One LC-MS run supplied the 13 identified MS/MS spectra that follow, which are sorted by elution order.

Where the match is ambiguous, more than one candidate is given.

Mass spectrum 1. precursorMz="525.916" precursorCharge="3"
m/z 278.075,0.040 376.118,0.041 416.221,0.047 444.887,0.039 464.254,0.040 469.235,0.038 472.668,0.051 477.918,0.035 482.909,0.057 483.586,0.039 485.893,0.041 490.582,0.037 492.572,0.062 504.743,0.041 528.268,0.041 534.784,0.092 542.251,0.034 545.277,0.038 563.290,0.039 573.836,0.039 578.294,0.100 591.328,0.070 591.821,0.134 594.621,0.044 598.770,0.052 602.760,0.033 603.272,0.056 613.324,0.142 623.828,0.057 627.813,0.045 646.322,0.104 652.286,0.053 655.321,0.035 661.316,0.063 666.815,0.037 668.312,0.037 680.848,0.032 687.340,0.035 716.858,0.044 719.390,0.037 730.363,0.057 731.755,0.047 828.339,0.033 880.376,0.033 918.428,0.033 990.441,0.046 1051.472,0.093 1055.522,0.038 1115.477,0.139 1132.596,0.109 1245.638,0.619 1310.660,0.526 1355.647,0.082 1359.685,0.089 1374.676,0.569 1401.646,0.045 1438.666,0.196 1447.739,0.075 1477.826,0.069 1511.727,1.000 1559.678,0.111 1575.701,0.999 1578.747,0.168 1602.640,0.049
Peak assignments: y11 = 1438.666, y10-18^2 = 646.322, y9^2 = 598.770, b11 = 1401.646, y4 = 563.290, y4-18 = 545.277, y5 = 719.390, y10^2 = 655.321
Putative peptide: HEISEM(+15.99)NRM(+15.99)IQR
Probability correct: 90%
Modified residues: oxidation on M6 and oxidation on M9 | Calculated monoisotopic mass: 1574.7293 Da | Measured neutral mass: 1574.726 Da | Residues the ladder does not order: S4-N7, M9-Q11

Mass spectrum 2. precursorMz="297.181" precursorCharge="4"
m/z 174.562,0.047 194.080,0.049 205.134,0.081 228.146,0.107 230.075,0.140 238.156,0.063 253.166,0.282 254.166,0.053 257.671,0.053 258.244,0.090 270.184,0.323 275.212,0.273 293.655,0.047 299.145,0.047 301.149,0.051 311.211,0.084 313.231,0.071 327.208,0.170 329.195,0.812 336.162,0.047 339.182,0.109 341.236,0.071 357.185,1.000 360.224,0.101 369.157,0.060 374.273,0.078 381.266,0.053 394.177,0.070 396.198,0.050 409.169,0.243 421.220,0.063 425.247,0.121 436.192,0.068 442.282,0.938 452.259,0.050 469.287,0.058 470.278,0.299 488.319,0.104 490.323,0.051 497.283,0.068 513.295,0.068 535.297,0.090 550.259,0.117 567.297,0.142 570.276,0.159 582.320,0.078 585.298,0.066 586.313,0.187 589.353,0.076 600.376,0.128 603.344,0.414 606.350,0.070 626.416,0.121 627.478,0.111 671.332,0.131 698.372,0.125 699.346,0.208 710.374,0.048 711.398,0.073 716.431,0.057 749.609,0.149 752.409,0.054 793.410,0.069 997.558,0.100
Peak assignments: y5 = 603.344, b4 = 470.278, b2-17 = 253.166, y2 = 275.212, y5-17 = 586.313, b6 = 698.372, y4 = 488.319, y3 = 374.273, b3 = 341.236, a3 = 313.231, y6 = 716.431, b4-18 = 452.259
Putative peptide: LRAEIDNVKK
Probability correct: 99%
Modified residues: none | Calculated monoisotopic mass: 1184.6877 Da | Measured neutral mass: 1184.695 Da | Residues the ladder does not order: L1-A3

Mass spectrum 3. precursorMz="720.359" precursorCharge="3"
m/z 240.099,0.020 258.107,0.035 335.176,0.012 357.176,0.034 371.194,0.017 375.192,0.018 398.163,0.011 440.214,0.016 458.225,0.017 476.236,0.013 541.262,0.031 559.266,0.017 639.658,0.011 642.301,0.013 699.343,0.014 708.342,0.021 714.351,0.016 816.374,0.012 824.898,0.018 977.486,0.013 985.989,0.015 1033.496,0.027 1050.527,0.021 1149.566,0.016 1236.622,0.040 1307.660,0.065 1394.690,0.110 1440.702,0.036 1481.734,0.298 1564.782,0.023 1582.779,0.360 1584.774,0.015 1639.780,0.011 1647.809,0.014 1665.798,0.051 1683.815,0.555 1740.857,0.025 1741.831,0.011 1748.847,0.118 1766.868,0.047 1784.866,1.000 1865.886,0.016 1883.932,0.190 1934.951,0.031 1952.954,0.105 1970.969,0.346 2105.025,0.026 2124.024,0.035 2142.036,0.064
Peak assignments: y18 = 1784.866, y17 = 1683.815, y16 = 1582.779, y20 = 1970.969, y15 = 1481.734, y19 = 1883.932, y14 = 1394.690, y20-18 = 1952.954, y13 = 1307.660, y17-18 = 1665.798, y18-18 = 1766.868, y12 = 1236.622, b3-18 = 258.107, b4-18 = 357.176, y10-17 = 1033.496, y16-18 = 1564.782, y10 = 1050.527, b4 = 375.192, b5-18 = 458.225, b6-18 = 559.266, p-18^3 = 714.351, y20^2 = 985.989, y20-17^2 = 977.486, b5 = 476.236
Putative peptide: STSVTTTSSASVTTTSNASGRR
Probability correct: 90%
Modified residues: none | Calculated monoisotopic mass: 2158.0462 Da | Measured neutral mass: 2158.055 Da | Residues the ladder does not order: S1-T2, S11-V12, T13-R22

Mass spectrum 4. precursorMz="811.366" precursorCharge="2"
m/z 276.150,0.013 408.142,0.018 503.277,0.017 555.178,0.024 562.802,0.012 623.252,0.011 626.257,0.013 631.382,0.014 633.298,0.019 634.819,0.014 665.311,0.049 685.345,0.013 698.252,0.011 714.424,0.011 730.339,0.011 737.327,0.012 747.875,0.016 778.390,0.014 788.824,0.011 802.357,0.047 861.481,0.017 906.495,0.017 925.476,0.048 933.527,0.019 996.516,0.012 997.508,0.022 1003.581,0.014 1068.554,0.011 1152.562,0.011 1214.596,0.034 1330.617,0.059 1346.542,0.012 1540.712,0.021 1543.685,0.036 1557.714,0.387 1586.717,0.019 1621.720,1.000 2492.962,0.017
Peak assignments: p = 1621.720, y12^2 = 665.311, y8 = 925.476, p-18^2 = 802.357, y11 = 1214.596, b4 = 555.178, b3 = 408.142, y8-64 = 861.481, y5 = 503.277, y6 = 631.382, y2 = 276.150, y9 = 996.516
Putative peptide: YEDM(+15.99)AAFM(+15.99)KGAVEK
Probability correct: 90%
Modified residues: oxidation on M4 and oxidation on M8 | Calculated monoisotopic mass: 1620.7164 Da | Measured neutral mass: 1620.717 Da | Residues the ladder does not order: Y1-E2, F7-M8, G10-V12, E13-K14

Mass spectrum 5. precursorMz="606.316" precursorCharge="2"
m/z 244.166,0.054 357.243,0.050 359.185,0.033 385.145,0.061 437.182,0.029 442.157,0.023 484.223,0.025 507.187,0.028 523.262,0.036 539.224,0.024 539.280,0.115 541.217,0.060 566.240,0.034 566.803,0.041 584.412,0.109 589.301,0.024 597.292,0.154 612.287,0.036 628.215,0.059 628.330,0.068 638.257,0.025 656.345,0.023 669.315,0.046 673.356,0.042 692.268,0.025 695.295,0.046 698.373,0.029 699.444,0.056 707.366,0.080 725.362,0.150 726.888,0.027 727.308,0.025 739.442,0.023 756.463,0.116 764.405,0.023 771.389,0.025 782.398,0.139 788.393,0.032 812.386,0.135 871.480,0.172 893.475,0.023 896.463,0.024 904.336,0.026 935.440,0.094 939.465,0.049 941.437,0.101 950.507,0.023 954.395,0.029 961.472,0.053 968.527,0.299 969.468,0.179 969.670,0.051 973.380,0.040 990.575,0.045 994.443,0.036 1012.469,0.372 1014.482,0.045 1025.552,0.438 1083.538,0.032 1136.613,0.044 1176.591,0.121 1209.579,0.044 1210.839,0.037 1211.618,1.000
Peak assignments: p = 1211.618, y10 = 1025.552, y9 = 968.527, y8 = 871.480, y7 = 756.463, y5 = 584.412, b7 = 628.215, y6 = 699.444, y2 = 244.166, y3 = 357.243, y11-18 = 1136.613, y7-17 = 739.442, y9-18 = 950.507
Putative peptide: GEGPDGDVKLPK
Probability correct: 99%
Modified residues: none | Calculated monoisotopic mass: 1210.6194 Da | Measured neutral mass: 1210.617 Da | Residues the ladder does not order: G1-E2, V8-K9, P11-K12

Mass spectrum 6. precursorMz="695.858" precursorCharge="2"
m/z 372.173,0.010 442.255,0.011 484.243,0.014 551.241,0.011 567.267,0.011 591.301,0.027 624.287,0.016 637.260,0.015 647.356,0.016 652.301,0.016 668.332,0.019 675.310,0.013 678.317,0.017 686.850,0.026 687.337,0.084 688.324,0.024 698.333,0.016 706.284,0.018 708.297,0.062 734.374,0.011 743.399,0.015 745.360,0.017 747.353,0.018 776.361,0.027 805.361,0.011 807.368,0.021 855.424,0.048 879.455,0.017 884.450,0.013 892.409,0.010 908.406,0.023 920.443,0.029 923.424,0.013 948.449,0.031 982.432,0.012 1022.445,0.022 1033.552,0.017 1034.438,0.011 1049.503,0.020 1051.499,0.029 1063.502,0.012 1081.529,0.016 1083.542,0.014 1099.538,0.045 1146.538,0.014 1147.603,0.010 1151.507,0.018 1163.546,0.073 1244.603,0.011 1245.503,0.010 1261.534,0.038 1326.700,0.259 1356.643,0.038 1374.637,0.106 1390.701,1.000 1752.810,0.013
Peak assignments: y10 = 1163.546, y8 = 948.449, p-18^2 = 686.850, y9 = 1049.503, b6 = 647.356, y4 = 484.243, y8-64 = 884.450, b11 = 1244.603
Putative peptide: KVNTGFLM(+15.99)SSYK
Probability correct: 90%
Modified residues: oxidation on M8 | Calculated monoisotopic mass: 1389.6962 Da | Measured neutral mass: 1389.701 Da | Residues the ladder does not order: K1-V2, G5-F6, L7-M8, S9-Y11

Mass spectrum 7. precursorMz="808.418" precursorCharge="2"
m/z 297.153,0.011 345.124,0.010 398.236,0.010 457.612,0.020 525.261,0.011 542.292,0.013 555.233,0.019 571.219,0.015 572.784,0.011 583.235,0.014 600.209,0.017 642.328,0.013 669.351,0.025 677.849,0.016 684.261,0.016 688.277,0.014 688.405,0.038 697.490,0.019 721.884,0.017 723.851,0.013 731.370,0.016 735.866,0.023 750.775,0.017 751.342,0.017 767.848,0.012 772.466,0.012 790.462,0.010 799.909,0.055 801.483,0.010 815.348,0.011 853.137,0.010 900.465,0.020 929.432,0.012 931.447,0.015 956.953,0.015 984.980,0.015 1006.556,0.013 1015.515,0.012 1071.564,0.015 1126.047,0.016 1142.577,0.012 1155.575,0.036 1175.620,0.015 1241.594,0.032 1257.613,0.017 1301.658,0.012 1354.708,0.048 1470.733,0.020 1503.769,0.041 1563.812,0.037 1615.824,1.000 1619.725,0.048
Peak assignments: p = 1615.824, p-17^2 = 799.909, b13 = 1354.708, y6 = 688.405, b12 = 1241.594, b13-17^2 = 669.351, b6-17 = 555.233, b13^2 = 677.849, y5-18 = 542.292, y11-18^2 = 642.328, y11 = 1301.658, b4-18 = 297.153, b8 = 815.348, y7 = 801.483
Putative peptide: LGGSQEDQIKNAIDK
Probability correct: 90%
Modified residues: none | Calculated monoisotopic mass: 1614.8213 Da | Measured neutral mass: 1614.821 Da | Residues the ladder does not order: L1-S4, Q5-Q8, K10-A12, D14-K15

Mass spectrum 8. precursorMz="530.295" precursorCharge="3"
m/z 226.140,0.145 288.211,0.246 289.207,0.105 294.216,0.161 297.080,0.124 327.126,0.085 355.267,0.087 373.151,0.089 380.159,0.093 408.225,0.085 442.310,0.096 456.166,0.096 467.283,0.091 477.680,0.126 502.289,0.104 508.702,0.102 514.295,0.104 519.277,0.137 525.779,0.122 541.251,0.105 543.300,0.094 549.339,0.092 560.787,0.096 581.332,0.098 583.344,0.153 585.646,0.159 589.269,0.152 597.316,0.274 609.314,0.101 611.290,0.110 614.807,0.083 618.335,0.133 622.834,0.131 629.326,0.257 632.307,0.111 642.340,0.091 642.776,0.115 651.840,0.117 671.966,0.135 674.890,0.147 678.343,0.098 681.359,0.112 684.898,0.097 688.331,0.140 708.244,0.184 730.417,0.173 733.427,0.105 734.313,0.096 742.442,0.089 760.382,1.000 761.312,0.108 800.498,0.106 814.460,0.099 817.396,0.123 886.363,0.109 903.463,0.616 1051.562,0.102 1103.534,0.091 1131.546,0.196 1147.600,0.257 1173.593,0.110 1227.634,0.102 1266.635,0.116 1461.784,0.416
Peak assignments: y6 = 760.382, b7 = 730.417, y5 = 632.307, y9^2 = 560.787, b12-18^2 = 642.340, y9-17 = 1103.534
Putative peptide: KGVAINFVKNDDIR
Probability correct: 90%
Modified residues: none | Calculated monoisotopic mass: 1587.8733 Da | Measured neutral mass: 1587.863 Da | Residues the ladder does not order: K1-I5, N6-F7, N10-R14

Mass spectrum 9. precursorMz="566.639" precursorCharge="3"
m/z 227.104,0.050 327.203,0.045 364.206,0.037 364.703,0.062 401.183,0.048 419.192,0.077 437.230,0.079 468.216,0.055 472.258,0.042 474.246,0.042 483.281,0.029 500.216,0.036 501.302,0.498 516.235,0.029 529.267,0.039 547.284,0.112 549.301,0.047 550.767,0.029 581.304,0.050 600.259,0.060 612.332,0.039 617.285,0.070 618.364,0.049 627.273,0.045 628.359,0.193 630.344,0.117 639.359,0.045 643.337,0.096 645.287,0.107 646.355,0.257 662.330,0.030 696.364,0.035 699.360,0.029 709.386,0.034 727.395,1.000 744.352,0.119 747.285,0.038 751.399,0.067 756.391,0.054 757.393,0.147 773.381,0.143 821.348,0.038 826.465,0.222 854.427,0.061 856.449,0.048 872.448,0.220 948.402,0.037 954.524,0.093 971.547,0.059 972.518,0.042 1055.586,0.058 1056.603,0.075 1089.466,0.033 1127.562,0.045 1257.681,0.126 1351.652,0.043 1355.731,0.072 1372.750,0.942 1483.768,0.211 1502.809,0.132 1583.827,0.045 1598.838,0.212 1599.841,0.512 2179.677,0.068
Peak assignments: y7 = 727.395, y13 = 1372.750, y5 = 501.302, internal PGYTKV = 646.355, y8 = 826.465, b8 = 872.448, y15 = 1598.838, y14-18 = 1483.768, y12-18 = 1257.681, b7 = 744.352, y6 = 630.344, internal PGYTK = 547.284, internal PEPGYT = 645.287, internal PGYT = 419.192, y13-17 = 1355.731, y14^2 = 751.399, internal PE = 227.104, y6-18 = 612.332, y7^2 = 364.206, y7-18 = 709.386
Putative peptide: VPEPGYTKVPEPGSIK
Probability correct: 99%
Modified residues: none | Calculated monoisotopic mass: 1696.9036 Da | Measured neutral mass: 1696.895 Da | Residues the ladder does not order: P4-T7, P12-K16

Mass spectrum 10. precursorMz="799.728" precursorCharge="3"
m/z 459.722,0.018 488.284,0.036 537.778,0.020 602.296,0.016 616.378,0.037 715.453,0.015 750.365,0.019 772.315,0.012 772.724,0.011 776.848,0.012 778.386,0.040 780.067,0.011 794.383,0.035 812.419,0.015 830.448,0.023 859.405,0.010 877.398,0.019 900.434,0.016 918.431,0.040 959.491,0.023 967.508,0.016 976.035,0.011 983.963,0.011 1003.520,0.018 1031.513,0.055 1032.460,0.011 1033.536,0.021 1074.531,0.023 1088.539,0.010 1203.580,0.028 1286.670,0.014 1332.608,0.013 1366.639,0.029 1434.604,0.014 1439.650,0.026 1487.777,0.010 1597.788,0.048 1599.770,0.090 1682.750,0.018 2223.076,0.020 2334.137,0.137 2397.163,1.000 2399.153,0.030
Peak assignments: p = 2397.163, b9 = 1031.513, b8 = 918.431, y5 = 616.378, y4 = 488.284, y11 = 1366.639, y10 = 1203.580, y9 = 1074.531, b19 = 2223.076, y9^2 = 537.778, a9 = 1003.520, b14 = 1682.750, b8^2 = 459.722, y10^2 = 602.296, b8-18 = 900.434, y6 = 715.453, y16^2 = 983.963
Putative peptide: LGLM(+15.99)RDDTIYEDEDVKEAIR
Probability correct: 90%
Modified residues: oxidation on M4 | Calculated monoisotopic mass: 2396.1530 Da | Measured neutral mass: 2396.162 Da | Residues the ladder does not order: L1-M4, R5-T8, D12-D14, E17-I19

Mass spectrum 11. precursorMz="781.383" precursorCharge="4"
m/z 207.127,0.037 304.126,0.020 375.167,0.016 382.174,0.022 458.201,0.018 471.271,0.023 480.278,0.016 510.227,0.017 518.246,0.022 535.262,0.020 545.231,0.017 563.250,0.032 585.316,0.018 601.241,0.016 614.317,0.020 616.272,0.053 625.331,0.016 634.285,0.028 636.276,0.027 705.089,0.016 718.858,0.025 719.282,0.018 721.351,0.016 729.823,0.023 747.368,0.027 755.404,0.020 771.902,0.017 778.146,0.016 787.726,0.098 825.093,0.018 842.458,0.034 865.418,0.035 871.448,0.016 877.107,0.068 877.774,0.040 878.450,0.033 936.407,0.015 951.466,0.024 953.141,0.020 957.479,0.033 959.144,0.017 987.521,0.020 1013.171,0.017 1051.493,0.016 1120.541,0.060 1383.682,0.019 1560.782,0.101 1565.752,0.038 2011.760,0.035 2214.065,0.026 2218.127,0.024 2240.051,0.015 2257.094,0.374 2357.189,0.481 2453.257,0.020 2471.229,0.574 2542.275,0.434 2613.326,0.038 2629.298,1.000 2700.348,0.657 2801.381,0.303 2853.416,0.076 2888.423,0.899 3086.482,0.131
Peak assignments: y28 = 2629.298, y31 = 2888.423, y29 = 2700.348, y26 = 2471.229, y27 = 2542.275, y24 = 2257.094, y30 = 2801.381, y28^3 = 877.107, y24-17^2 = 1120.541, b6-18 = 563.250, b7-18 = 634.285, b8-18 = 747.368, b3-18 = 304.126, y26-18 = 2453.257, y9 = 721.351, y24-17 = 2240.051
Putative peptide: SFSTASAITPSVSRTSFTSVSRSGGGGGGGFGR
Probability correct: 90%
Modified residues: none | Calculated monoisotopic mass: 3121.5177 Da | Measured neutral mass: 3121.503 Da | Residues the ladder does not order: S1-F2, I8-T9, P10-G24, G25-R33

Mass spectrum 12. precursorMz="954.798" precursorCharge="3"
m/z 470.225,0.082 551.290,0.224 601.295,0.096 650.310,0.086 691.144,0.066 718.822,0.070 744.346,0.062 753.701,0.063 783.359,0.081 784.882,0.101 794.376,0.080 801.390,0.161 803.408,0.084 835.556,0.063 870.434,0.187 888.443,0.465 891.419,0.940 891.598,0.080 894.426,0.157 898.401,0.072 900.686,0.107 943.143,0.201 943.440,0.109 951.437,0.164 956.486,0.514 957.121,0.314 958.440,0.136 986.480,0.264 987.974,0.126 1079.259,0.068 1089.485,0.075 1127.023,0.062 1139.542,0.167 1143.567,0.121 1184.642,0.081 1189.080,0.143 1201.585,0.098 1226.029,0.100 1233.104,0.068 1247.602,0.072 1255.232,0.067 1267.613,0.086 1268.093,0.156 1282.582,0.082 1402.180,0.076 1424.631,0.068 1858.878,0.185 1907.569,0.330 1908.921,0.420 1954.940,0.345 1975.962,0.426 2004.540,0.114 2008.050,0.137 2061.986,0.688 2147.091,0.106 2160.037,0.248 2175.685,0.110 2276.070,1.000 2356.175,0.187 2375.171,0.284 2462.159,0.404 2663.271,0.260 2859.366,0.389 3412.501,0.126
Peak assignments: y21 = 2276.070, y8 = 891.419, y19 = 2061.986, b9 = 888.443, y23 = 2462.159, b19-17 = 1954.940, y22 = 2375.171, b19^2 = 986.480, b9-18 = 870.434, b18 = 1858.878, b8 = 801.390, y18^2 = 987.974, b5-18 = 470.225, y7 = 794.376, y13 = 1424.631
Putative peptide: SIEASVDVSPPKVEADM(+15.99)SLPSM(+15.99)QGDLK
Probability correct: 90%
Modified residues: oxidation on M17 and oxidation on M22 | Calculated monoisotopic mass: 2861.3674 Da | Measured neutral mass: 2861.372 Da | Residues the ladder does not order: S1-A4, D7-V8, P10-E14, A15-S18, S21-K27

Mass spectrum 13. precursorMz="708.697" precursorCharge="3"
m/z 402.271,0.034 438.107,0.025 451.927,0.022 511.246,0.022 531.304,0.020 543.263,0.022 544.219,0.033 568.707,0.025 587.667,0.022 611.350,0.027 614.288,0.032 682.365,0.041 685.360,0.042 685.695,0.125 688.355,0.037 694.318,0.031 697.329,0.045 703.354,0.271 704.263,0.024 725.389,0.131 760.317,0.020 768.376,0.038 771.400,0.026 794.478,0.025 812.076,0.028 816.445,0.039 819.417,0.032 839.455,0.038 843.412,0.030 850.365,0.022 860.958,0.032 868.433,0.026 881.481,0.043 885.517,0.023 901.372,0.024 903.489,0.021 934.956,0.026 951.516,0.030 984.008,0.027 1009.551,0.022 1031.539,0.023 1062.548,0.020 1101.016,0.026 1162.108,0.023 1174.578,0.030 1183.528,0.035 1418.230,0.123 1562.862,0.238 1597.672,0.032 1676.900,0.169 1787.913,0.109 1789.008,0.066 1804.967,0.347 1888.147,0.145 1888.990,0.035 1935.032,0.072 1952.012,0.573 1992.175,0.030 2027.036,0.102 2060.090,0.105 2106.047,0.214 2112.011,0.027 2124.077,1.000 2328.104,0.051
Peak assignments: p = 2124.077, y16 = 1952.012, y15 = 1804.967, y13 = 1562.862, y14 = 1676.900, y12^2 = 725.389, y15-17 = 1787.913, b5-18 = 544.219, b11-17^2 = 614.288, y8 = 951.516, p^2 = 1062.548
Putative peptide: ATM(+15.99)QNLNDRLASYLDKVR
Probability correct: 90%
Modified residues: oxidation on M3 | Calculated monoisotopic mass: 2123.0793 Da | Measured neutral mass: 2123.069 Da | Residues the ladder does not order: A1-T2, N7-L10, A11-R18

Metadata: Biological source: Homo sapiens. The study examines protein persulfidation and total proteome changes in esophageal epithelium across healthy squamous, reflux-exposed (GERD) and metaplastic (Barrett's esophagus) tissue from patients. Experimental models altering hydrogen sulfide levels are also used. Sample conditions: material: esophageal biopsy. Digestion enzyme: trypsin. Mass spectrometer: timsTOF Pro 2.